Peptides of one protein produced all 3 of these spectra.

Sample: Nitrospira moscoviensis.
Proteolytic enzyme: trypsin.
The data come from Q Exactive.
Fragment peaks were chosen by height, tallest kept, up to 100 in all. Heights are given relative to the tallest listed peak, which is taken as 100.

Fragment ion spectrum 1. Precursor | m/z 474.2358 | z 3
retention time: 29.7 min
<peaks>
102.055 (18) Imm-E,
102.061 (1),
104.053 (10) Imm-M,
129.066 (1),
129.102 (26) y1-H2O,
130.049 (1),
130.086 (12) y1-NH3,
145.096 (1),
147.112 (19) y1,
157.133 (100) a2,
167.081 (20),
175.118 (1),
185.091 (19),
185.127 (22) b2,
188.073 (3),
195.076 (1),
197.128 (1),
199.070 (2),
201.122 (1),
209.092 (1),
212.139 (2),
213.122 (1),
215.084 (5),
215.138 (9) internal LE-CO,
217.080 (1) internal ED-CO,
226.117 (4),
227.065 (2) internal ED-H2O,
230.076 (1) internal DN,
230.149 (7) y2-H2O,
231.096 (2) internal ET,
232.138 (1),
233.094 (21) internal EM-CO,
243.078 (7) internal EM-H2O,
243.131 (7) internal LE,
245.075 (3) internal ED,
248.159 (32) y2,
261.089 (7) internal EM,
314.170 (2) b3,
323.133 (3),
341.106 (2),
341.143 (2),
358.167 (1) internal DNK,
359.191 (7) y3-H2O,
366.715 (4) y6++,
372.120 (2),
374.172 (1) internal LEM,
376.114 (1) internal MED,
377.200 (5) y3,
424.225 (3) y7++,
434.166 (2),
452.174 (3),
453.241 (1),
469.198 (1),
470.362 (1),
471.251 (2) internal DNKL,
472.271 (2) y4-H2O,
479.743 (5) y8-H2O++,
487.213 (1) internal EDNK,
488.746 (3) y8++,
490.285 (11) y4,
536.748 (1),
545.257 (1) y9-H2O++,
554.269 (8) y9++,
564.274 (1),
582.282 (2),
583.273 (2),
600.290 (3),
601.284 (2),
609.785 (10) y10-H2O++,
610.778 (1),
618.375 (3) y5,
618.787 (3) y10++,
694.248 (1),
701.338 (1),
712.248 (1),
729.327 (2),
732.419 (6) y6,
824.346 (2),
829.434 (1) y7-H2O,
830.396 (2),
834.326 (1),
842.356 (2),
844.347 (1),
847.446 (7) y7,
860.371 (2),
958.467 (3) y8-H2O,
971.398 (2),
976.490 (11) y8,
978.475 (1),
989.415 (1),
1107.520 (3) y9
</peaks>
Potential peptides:
* ALEMEDNKLETK (99%)

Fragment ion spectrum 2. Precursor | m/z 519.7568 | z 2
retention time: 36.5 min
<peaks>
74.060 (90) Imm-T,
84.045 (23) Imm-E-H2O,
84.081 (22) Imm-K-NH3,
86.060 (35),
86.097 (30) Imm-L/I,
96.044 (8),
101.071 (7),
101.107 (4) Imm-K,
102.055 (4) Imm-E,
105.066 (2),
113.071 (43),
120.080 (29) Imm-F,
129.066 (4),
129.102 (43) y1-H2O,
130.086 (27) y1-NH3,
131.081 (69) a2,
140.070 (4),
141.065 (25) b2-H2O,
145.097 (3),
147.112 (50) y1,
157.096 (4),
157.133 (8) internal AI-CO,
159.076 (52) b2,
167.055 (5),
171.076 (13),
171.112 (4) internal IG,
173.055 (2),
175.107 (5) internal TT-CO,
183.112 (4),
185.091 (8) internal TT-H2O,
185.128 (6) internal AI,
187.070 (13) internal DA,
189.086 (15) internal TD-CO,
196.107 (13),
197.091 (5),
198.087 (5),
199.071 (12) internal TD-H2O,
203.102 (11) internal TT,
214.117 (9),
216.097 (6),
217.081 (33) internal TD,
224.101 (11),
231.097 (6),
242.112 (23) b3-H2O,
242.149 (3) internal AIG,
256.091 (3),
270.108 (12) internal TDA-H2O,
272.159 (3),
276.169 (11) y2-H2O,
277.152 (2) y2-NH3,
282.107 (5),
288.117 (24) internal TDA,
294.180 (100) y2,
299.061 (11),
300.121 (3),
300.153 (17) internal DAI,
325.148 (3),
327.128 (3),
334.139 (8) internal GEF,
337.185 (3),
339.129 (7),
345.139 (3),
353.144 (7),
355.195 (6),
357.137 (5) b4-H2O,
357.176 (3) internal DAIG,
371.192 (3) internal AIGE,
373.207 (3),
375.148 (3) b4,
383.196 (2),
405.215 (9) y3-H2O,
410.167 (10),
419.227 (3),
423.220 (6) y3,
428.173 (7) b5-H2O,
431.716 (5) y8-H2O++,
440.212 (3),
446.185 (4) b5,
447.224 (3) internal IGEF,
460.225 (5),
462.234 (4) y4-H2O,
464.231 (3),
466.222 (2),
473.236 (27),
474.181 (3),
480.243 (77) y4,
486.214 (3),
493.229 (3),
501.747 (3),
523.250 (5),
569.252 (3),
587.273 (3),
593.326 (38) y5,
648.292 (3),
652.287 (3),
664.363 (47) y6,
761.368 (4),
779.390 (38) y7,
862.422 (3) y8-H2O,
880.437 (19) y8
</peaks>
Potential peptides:
* GTTDAIGEFK (99%)

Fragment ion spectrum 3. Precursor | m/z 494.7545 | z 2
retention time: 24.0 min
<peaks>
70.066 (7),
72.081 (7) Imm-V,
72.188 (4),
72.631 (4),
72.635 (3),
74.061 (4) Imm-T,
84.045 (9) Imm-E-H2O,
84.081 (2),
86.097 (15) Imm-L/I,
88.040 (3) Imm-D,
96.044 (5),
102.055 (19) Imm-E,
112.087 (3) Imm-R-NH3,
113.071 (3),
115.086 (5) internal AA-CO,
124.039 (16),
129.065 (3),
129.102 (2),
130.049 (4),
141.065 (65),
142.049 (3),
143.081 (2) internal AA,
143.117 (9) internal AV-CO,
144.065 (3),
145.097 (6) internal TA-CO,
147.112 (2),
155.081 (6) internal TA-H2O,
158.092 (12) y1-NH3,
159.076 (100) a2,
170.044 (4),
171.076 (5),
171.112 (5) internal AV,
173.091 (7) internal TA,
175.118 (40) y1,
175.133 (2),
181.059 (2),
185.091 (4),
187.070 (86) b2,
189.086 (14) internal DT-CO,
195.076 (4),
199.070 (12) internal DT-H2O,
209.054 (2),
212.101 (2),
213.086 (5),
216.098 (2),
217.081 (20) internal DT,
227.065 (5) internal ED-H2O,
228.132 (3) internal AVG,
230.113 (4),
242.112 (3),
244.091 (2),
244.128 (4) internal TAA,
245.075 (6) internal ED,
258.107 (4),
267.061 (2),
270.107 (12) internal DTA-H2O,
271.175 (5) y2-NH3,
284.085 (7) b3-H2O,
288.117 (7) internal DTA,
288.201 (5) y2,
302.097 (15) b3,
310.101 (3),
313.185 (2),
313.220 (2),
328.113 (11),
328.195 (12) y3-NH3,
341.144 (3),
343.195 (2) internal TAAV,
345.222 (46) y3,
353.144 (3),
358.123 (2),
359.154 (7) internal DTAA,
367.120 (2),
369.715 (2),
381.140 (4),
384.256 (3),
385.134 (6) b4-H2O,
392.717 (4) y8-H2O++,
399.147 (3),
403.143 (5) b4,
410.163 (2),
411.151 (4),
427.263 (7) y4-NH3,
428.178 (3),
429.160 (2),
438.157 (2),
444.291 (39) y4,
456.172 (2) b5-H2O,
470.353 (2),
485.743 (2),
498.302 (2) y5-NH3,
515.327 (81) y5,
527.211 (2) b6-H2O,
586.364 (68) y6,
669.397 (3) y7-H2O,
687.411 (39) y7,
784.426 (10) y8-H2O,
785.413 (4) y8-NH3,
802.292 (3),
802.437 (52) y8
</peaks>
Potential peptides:
* GEDTAAVGLR (99%)

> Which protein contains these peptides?
Putative Ferredoxin-NADP(+) reductase (NITMOv2_2087, A0A0K2GCC5).

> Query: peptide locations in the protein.
ALEMEDNKLETK (266-277), GEDTAAVGLR (278-287), GTTDAIGEFK (425-434).

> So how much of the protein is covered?
32 of 450 residues; coverage 7%.